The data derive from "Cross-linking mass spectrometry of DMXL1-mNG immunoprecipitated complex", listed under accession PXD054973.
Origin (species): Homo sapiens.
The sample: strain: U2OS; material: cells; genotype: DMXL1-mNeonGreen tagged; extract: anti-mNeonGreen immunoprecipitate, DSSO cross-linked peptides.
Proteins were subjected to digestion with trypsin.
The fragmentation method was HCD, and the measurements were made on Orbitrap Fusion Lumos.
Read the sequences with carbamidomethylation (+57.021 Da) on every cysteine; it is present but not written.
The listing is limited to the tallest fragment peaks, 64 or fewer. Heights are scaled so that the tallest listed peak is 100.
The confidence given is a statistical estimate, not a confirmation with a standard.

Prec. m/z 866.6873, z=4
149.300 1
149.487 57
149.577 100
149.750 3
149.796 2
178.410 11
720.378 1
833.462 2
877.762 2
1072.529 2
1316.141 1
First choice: NHLIQNIPGFWGQAFQNHPQLASFLNSQEK
Chance of being right: 60%
What each peak is: 720.38 = b6 | 833.46 = b7 | 877.76 = y23+++ | 1072.53 = y19++ | 1316.14 = y23++